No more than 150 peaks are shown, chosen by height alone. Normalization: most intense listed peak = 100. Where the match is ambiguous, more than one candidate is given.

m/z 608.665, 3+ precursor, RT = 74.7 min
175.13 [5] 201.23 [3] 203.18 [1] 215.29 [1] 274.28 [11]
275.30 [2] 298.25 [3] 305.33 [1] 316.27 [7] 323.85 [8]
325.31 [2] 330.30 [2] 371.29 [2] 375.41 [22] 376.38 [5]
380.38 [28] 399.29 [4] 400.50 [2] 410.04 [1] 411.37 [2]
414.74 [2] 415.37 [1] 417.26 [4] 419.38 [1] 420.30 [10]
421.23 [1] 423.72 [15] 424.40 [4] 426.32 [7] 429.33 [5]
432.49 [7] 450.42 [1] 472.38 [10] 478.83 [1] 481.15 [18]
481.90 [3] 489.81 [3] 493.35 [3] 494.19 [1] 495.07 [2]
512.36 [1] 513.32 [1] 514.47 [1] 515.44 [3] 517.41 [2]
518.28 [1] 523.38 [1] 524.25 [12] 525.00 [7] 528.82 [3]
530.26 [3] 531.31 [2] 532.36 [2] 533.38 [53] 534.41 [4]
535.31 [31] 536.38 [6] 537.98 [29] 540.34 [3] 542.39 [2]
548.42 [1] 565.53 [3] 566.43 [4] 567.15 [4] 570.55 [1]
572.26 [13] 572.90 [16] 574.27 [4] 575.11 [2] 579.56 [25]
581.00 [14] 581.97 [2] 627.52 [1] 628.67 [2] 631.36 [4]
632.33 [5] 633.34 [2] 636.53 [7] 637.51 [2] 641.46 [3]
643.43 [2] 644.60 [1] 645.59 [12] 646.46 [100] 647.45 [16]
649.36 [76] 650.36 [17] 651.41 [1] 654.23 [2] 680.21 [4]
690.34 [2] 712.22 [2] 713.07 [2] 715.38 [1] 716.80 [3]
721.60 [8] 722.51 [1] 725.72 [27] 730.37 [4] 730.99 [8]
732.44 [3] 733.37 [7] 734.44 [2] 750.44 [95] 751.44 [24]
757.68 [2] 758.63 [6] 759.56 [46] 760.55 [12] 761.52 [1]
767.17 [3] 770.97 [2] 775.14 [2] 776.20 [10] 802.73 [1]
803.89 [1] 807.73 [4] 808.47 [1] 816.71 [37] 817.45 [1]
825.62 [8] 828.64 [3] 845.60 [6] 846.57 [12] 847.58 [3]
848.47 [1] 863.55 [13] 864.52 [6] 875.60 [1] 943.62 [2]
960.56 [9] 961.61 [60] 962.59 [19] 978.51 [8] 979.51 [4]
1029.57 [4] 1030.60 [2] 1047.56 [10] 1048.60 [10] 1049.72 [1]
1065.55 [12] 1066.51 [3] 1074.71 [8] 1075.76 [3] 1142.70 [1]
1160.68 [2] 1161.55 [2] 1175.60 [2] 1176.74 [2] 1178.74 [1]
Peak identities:
175.13: y(1) +R
274.28: y(2) +V
375.41: y(3) +T
535.31: y(4) +C(cam)
649.36: y(5) +N
750.44: y(6) +T
863.55: y(7) +L
978.51: y(8) +D
489.81: y(8)^2
1065.55: y(9) +S
420.30: b(1) +(itraq8)-D
759.56: b(4) +ILL
380.38: b(4)^2
846.57: b(5) +S
961.61: b(6) +D
1074.71: b(7) +L
537.98: b(7)^2
645.59: b(9)^2 +TN
725.72: b(10)^2 +C(cam)
776.20: b(11)^2 +T
825.62: b(12)^2 +V
631.36: y(5)-H2O
632.33: y(5)-NH3
732.44: y(6)-H2O
1047.56: y(9)-H2O
524.25: y(9)-H2O^2
581.00: y(10)-H2O^2
943.62: b(6)-H2O
472.38: b(6)-H2O^2
579.56: b(8)-H2O^2
816.71: b(12)-H2O^2
533.38: b(2) or y(9)^2
646.46: b(3) or y(11)^2
376.38: y(3) M+1
421.23: b(1) M+1
536.38: y(4) M+1
633.34: y(5)-NH3 M+1
650.36: y(5) M+1
751.44: y(6) M+1
760.55: b(4) M+1
847.58: b(5) M+1
864.52: y(7) M+1
962.59: b(6) M+1
979.51: y(8) M+1
1066.51: y(9) M+1
1075.76: b(7) M+1
Matches:
- (itraq8)-DILLSDLTNC(cam)TVR, very high
Calculated monoisotopic mass: 1822.9766 Da; Intensity explained: 72%; Bond coverage: 10 of 12

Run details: The sample was obtained from Rattus rattus. Sample conditions: material: INS-1E insulinoma cells; strain: INS-1E. Protein digestion was performed with trypsin. Acquired on LTQ Orbitrap Velos with CID. The fragment scans are low resolution (about ±0.5 m/z).